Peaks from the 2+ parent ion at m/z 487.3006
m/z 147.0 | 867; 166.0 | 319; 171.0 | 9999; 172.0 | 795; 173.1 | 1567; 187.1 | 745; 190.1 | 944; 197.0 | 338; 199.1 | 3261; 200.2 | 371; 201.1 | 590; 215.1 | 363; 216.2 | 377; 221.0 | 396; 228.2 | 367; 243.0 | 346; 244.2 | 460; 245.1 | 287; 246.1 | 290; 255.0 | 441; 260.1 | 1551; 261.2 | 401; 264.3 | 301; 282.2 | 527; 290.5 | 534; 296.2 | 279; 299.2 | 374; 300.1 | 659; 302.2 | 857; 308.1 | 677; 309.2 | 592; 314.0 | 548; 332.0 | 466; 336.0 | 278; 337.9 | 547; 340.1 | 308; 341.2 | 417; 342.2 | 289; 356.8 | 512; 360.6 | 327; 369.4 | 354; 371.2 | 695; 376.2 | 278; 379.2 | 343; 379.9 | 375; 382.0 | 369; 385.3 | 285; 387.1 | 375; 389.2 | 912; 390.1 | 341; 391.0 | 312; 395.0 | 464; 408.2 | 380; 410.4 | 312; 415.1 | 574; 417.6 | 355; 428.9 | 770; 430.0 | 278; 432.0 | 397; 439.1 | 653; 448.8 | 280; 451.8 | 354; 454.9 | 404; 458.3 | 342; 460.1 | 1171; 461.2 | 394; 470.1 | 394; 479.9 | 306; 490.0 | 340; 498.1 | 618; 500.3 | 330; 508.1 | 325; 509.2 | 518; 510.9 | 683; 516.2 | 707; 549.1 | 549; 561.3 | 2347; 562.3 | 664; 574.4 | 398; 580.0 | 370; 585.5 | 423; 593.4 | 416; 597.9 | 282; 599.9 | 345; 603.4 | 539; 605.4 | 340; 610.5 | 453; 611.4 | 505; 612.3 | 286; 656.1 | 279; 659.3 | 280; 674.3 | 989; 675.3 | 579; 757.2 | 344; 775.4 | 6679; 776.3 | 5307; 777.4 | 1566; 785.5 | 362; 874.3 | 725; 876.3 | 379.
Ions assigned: 147.0: y(1), 260.1: y(2), 389.2: y(3), 460.1: y(4), 561.3: y(5), 674.3: y(6), 775.4: y(7), 199.1: b(2), 300.1: b(3), 282.2: b(3)-H2O, 171.0: a(2), 390.1: y(3) M+1, 461.2: y(4) M+1, 562.3: y(5) M+1
Candidate sequences:
  VVTLTAELK (prob. 99%)
Mods: none
Protein match: Sugar-binding domain protein (HMPREF0389_00037, D6GR33)
Protein's organism: Filifactor alocis
Observed mass: 972.587 Da
Order not fixed by the main ion series: none

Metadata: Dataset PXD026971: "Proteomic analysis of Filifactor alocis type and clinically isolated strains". Origin (species): Filifactor alocis. Sample details: material: cells; medium: fastidious anaerobe agar; time: 3 days; extract: tryptic digest (PreOmics iST). The peptides come from proteins digested with trypsin. Spectra were recorded on Orbitrap Fusion using HCD fragmentation. The fragment scans are low resolution (about ±0.5 m/z).